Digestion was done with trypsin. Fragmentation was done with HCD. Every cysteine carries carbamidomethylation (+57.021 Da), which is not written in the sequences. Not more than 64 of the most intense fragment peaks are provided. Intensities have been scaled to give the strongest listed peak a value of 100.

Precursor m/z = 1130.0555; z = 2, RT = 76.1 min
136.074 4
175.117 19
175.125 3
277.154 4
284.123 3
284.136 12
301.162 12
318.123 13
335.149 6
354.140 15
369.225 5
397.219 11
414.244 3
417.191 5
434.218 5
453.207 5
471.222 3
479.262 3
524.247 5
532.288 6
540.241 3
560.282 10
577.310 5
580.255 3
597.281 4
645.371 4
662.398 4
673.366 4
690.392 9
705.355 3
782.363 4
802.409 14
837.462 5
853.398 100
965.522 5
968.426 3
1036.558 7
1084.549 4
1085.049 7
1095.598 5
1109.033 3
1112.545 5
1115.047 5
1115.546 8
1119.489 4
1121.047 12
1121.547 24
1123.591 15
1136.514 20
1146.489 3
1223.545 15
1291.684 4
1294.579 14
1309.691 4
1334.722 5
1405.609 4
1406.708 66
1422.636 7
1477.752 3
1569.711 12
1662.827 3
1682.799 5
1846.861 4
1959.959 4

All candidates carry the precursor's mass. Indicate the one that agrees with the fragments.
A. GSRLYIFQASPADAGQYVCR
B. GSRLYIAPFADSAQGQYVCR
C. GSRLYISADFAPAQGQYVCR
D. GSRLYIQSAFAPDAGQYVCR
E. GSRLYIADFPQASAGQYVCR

A
Ion matches (b and y): 25 for A, 13 for B, 13 for C, 19 for D and 15 for E.

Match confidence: almost certain, 99%
What each peak is:
136.074 → imm(Y)
175.117 → y1
277.154 → int LY
284.123 → int PAD
284.136 → b3-NH3
301.162 → b3
318.123 → y2-NH3
335.149 → y2
397.219 → b4-NH3
414.244 → b4
417.191 → y3-NH3
434.218 → y3
540.241 → int PADAGQ
560.282 → b5-NH3
577.310 → b5
580.255 → y4-NH3
597.281 → y4
662.398 → a6
673.366 → b6-NH3
690.392 → b6
782.363 → y6
837.462 → b7
853.398 → y7
965.522 → b8
968.426 → y8
1036.558 → b9
1095.598 → a10
1119.489 → y10-NH3
1121.047 → precursor-H2O²⁺
1121.547 → precursor-NH3²⁺
1123.591 → b10
1136.514 → y10
1223.545 → y11
1291.684 → b12
1294.579 → y12
1405.609 → y13-NH3
1406.708 → b13
1422.636 → y13
1477.752 → b14
1569.711 → y14
1662.827 → b16
1682.799 → y15